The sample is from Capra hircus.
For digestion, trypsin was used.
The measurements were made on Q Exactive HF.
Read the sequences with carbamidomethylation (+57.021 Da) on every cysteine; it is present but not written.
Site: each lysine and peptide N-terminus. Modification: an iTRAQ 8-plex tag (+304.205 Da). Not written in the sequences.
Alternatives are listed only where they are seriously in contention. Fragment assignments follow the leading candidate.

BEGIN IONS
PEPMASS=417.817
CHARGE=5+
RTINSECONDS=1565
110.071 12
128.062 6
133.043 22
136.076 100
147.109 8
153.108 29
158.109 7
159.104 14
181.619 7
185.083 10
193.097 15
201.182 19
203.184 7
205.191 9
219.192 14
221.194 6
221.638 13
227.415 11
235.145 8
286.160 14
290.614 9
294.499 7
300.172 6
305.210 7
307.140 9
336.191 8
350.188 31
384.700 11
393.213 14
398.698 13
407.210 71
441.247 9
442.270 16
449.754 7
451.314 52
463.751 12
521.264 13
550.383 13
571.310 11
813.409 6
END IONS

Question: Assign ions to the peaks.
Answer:
  451.314 y1
  550.383 y2
  442.270 b1
  221.638 b1²⁺
  571.310 b2
  286.160 b2²⁺
  350.188 b3²⁺
  813.409 b4
  407.210 b4²⁺
  463.751 b5²⁺
  521.264 b6²⁺
  398.698 b4-NH3²⁺
  110.071 Imm-H
  133.043 Imm-C(cam)
  136.076 Imm-Y
  305.210 cleaved tag

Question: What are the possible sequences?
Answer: {"HEQNIDCGGGYVK": "99%"}

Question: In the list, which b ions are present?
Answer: b1, b2, b3, b4, b5 and b6.

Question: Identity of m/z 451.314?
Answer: Identity of m/z 451.314: y1 - the last residue (K), charge 1+.

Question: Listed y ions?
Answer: y1 and y2.